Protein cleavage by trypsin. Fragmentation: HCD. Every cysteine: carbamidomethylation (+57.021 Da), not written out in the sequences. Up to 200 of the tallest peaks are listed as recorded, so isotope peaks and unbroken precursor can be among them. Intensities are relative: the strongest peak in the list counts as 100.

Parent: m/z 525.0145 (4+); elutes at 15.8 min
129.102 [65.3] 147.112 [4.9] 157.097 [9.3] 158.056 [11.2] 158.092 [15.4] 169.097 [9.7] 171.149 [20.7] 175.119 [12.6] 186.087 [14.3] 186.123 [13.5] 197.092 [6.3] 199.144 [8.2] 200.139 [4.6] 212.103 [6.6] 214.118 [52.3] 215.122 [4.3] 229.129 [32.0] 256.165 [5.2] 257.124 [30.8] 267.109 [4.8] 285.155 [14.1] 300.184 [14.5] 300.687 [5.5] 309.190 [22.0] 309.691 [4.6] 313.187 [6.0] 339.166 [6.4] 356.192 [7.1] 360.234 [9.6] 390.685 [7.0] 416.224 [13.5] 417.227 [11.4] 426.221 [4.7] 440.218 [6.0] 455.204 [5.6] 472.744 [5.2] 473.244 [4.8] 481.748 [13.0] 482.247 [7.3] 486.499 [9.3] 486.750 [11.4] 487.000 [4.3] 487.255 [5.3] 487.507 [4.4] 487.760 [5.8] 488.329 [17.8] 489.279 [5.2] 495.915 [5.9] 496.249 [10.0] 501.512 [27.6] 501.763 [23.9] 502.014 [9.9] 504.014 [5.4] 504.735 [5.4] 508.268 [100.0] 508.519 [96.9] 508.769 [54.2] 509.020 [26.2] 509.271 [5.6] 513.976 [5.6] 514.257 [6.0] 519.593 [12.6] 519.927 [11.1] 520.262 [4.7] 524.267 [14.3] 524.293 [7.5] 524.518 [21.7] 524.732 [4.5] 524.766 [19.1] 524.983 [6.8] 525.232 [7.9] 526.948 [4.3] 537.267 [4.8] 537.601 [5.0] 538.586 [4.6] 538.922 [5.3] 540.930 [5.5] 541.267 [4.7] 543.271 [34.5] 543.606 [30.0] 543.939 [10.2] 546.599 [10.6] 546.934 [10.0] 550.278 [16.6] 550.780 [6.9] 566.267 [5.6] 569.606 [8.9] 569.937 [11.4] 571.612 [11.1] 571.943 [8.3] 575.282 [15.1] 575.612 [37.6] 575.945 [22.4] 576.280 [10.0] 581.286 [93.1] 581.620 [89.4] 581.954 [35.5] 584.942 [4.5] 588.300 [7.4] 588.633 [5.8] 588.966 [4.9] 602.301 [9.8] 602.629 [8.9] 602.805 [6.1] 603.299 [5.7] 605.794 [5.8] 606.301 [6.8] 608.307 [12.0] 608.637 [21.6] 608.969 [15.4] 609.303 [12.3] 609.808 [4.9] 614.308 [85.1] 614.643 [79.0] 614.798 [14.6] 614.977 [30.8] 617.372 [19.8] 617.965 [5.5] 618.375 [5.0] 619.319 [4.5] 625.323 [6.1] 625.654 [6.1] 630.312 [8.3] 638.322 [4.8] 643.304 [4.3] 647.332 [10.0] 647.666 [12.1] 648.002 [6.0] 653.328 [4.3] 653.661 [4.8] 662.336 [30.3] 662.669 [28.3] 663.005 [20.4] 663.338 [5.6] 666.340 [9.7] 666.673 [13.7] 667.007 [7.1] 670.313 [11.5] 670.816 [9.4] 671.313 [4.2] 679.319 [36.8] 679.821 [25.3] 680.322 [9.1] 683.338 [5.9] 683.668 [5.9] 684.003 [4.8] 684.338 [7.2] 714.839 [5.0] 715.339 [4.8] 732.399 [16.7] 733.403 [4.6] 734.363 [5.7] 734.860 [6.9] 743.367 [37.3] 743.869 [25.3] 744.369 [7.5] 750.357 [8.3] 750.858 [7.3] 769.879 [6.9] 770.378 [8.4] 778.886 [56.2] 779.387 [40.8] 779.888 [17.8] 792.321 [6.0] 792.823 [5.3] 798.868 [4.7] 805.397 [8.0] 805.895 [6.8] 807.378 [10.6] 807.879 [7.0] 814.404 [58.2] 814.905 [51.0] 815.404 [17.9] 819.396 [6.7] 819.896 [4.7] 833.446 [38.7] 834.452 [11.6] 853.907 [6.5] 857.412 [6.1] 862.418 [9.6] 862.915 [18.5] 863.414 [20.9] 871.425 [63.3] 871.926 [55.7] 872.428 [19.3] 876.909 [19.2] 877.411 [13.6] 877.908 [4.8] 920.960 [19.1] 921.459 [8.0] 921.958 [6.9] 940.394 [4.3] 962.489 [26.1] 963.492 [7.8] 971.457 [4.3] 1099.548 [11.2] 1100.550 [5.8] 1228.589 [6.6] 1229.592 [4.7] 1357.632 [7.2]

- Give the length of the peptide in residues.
  19 residues in total.

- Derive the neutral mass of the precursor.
  2096.029 Da, which is the difference m/z − 1.00728 multiplied by 4.

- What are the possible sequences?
  [Carbamyl]-GGVVNAAKEEHETDEKRGK
Probability correct: 99%

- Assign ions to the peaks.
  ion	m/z
y1 +K	147.112
y3 +RG	360.234
y4 +K	488.329
y5 +E	617.372
y5++	309.190
y6 +D	732.399
y7 +T	833.446
y8 +E	962.489
y8++	481.748
y9 +H	1099.548
y9++	550.278
y10 +E	1228.589
y10++	614.798
y11 +E	1357.632
y11++	679.319
y12++ +K	743.367
y12+++	495.915
y13++ +A	778.886
y13+++	519.593
y14++ +A	814.404
y14+++	543.271
y15++ +N	871.425
y15+++	581.286
y16++ +V	920.960
y16+++	614.308
y17+++ +V	647.332
y18+++ +G	666.340
b2 +[Carbamyl]-GG	158.056
b3 +V	257.124
b4 +V	356.192
y1-H2O	129.102
y2-H2O	186.123
y5-H2O++	300.184
y8-H2O++	472.744
y10-H2O++	605.794
y11-H2O++	670.313
y12-H2O++	734.363
y12-NH3++	734.860
y13-H2O++	769.879
y13-NH3++	770.378
y14-H2O++	805.397
y15-H2O++	862.418
y15-NH3++	862.915
b9-H2O++	426.221
a3	229.129
internal-GV	157.097
internal-NA-CO	158.092
internal-VV-CO	171.149
internal-NA	186.087
internal-VV	199.144
internal-AK	200.139
internal-VN	214.118
internal-GVV	256.165
internal-EH	267.109
internal-VNA	285.155
internal-VVN	313.187
internal-VN M+1	215.122
y5-H2O++ M+1	300.687
y5++ M+1	309.691
y8-H2O++ M+1	473.244
y8++ M+1	482.247
y12+++ M+1	496.249
y13+++ M+1	519.927
y13+++ M+2	520.262
y14+++ M+1	543.606
y14+++ M+2	543.939
y9++ M+1	550.780
y15+++ M+1	581.620
y15+++ M+2	581.954
y10-H2O++ M+1	606.301
y16+++ M+1	614.643
y16+++ M+2	614.977
y5 M+1	618.375
y17+++ M+1	647.666
y17+++ M+2	648.002
y18+++ M+1	666.673
y18+++ M+2	667.007
y11-H2O++ M+1	670.816
y11-H2O++ M+2	671.313
y11++ M+1	679.821
y11++ M+2	680.322
y6 M+1	733.403
y12++ M+1	743.869
y12++ M+2	744.369
y13++ M+1	779.387
y13++ M+2	779.888
y14-H2O++ M+1	805.895
y14++ M+1	814.905
y14++ M+2	815.404
y7 M+1	834.452
y15-NH3++ M+1	863.414
y15++ M+1	871.926
y15++ M+2	872.428
y16++ M+1	921.459
y16++ M+2	921.958
y8 M+1	963.492
y9 M+1	1100.550
y10 M+1	1229.592

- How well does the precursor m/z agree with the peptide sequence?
  Against the calculated m/z of 525.0134, the error is +2.0 ppm.

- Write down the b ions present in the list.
  b2, b3 and b4.

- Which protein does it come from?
  U2 snRNP-associated SURP motif-containing protein (U2SURP, O15042), residues 138 to 156.